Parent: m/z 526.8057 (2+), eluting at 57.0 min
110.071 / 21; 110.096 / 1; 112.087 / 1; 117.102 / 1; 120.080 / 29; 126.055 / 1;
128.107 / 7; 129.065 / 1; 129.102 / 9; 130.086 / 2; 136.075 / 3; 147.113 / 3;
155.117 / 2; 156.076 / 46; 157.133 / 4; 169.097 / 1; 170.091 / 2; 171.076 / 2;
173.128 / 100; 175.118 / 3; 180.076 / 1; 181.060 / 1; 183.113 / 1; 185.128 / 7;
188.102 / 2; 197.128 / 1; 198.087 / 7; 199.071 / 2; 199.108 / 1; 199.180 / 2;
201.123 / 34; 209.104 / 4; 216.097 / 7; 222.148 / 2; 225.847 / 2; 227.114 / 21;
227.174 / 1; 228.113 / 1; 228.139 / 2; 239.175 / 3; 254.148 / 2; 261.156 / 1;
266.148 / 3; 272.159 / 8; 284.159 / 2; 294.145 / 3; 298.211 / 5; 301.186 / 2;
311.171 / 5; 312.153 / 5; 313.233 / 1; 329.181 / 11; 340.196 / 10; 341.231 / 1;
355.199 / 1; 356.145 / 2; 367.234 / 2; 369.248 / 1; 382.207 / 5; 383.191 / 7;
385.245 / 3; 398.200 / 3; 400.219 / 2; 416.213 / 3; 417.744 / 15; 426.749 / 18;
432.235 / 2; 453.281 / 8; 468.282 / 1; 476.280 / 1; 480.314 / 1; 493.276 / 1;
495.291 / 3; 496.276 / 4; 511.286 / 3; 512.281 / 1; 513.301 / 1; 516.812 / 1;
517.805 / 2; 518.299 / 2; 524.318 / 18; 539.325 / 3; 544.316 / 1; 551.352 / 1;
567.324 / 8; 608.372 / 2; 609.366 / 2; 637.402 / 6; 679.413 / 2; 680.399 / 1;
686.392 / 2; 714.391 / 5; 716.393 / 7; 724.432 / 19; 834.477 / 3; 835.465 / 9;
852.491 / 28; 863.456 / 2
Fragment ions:
- 156.076: y1
- 227.114: y2
- 340.196: y3
- 453.281: y4
- 524.318: y5
- 637.402: y6
- 724.432: y7
- 852.491: y8
- 426.749: y8^2+
- 476.280: y9^2+
- 201.123: b2
- 329.181: b3
- 416.213: b4
- 209.104: y2-18
- 834.477: y8-18
- 835.465: y8-17
- 417.744: y8-18^2+
- 183.113: b2-18
- 311.171: b3-18
- 312.153: b3-17
- 398.200: b4-18
- 511.286: b5-18
- 173.128: a2
- 301.186: a3
- 517.805: precursor-18^2+
- 518.299: precursor-17^2+
- 157.133: internal-IA-28
- 185.128: internal-IA
- 188.102: internal-QS-28
- 198.087: internal-QS-18
- 199.180: internal-LL-28
- 216.097: internal-QS
- 227.174: internal-LL
- 254.148: internal-SIA-18
- 272.159: internal-SIA
- 298.211: internal-IAL
- 369.248: internal-ALLA
- 385.245: internal-SIAL
- 400.219: internal-QSIA
- 110.071: imm H
Peptide call: TVQSIALLAH
How sure: near certain
Mods: none
Chemical formula: C47H81N13O14
Monoisotopic mass: 1051.6026 Da
Mass error: -5.5 ppm
Explained intensity: 73%
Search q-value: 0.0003
From protein: Chromatin-remodeling ATPase INO80 (INO80, Q9ULG1)
Protein positions: 550-559
Species: Homo sapiens
Precursor neutral mass: 1051.597 Da
Cleavage: one end was not made by the enzyme
Order not fixed by the main ion series: none

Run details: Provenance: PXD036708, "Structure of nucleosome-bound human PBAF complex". Material from Homo sapiens was analysed. Conditions of this sample: strain: Expi293F; material: purified recombinant PBAF complex bound to acetylated nucleosome; treatment: DSS cross-linking with ADP-BeF3. Digestion protease: trypsin. Run on Q Exactive, fragmented with HCD.